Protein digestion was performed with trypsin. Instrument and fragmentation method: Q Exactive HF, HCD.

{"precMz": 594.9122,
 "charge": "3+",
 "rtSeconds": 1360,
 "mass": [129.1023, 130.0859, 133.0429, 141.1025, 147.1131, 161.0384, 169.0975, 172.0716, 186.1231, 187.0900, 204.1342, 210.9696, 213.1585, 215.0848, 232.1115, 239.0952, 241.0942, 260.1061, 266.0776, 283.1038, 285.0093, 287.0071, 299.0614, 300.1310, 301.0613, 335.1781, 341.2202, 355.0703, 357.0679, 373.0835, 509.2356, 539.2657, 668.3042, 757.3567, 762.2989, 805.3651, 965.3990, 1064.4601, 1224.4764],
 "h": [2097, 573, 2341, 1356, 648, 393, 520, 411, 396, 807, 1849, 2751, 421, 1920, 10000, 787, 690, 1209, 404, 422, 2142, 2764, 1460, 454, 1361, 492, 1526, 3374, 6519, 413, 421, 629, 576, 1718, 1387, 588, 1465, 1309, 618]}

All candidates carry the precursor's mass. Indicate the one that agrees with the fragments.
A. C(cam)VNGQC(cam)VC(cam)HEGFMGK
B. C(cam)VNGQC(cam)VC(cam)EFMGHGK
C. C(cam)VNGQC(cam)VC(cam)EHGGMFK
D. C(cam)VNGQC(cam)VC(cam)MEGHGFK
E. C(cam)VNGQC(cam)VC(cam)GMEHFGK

Which one? A, C(cam)VNGQC(cam)VC(cam)HEGFMGK.

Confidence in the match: 0.99
What each peak is: 129.1023 is y1-H2O | 130.0859 is y1-NH3 | 133.0429 is a1 | 147.1131 is y1 | 172.0716 is int(NG) | 186.1231 is y2-H2O | 204.1342 is y2 | 232.1115 is a2 | 260.1061 is b2 | 300.1310 is int(NGQ) | 335.1781 is y3 | 539.2657 is y5 | 668.3042 is y6 | 762.2989 is y13++ | 805.3651 is y7 | 965.3990 is y8 | 1064.4601 is y9 | 1224.4764 is y10